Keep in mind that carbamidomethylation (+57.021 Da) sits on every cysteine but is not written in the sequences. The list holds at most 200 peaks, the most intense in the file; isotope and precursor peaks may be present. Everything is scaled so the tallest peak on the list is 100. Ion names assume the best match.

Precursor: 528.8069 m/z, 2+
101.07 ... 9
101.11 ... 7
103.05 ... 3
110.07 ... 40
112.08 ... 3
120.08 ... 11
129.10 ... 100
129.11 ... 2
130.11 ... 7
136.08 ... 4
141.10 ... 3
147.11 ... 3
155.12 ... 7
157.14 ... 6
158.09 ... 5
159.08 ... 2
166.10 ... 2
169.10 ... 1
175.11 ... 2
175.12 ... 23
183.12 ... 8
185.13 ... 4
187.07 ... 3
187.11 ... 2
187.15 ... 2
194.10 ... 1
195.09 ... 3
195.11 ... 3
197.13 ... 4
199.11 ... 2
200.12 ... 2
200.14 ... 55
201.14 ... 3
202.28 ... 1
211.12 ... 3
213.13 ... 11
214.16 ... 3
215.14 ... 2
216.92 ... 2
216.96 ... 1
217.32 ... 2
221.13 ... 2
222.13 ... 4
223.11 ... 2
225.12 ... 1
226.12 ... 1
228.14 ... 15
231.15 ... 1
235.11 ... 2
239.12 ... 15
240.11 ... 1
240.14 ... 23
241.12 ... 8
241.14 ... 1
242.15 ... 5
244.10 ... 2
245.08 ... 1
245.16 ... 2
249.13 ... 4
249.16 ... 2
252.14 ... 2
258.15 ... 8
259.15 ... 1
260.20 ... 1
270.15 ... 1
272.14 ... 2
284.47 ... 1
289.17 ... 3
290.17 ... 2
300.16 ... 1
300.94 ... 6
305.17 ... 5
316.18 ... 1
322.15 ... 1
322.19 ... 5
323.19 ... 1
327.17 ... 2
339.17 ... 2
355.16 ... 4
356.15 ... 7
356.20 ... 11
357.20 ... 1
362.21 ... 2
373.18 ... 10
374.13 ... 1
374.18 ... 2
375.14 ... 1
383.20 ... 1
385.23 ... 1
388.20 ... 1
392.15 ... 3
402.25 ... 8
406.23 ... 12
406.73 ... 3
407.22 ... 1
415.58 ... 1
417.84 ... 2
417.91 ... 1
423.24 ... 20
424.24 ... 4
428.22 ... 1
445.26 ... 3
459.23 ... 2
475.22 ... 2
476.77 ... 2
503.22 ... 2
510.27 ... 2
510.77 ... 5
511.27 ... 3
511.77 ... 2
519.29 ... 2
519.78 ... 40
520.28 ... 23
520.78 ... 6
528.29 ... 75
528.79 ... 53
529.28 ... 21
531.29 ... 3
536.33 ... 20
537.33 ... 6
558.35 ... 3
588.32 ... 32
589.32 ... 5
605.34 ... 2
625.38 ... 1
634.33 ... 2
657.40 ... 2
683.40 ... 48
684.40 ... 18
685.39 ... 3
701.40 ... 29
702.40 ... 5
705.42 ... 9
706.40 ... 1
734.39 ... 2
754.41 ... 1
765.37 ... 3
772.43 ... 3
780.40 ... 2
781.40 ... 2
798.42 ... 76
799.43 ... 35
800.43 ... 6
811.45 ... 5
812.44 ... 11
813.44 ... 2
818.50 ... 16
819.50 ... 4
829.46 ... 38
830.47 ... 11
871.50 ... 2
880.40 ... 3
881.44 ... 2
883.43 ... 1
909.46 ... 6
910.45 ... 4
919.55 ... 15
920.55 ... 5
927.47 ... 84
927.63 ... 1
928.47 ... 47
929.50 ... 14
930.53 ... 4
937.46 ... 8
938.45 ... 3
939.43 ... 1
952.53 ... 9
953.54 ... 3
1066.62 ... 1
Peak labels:
  110.07 imm. H
  120.08 imm. F
  129.11 imm. R
  158.09 y1-NH3
  175.12 y1
  211.12 a2
  239.12 b2
  445.26 y4
  558.35 y5
  705.42 y6
  818.50 y7
  819.50 y7 iso1
  919.55 y8
  920.55 y8 iso1
Best hit: HTLFINVGR [0.90]
PTMs: none | Molecular formula: C48H77N15O12 | Calculated monoisotopic mass: 1055.5876 Da | Precursor error: +11.0 ppm | Explained intensity: 11% | Bonds covered: 6 of 8 | Observed mass: 1055.599 Da | Residues whose order the peaks leave open: N6-G8
Further peaks fit a co-eluting peptide: KEDFITFR, charge 2, m/z 528.29; its peaks: b2 258.15, y2 322.19, b3 373.18, y3 423.24, y4 536.33, y5 683.40, b6 734.39, y6 798.42, y7 927.47

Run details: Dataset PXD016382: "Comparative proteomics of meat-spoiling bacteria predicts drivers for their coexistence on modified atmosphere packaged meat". The sample: material: bacterial cells; medium: meat simulation medium; time: exponential growth phase. Protein digestion was performed with trypsin. Fragment spectra were generated by HCD and measured on Q Exactive HF-X.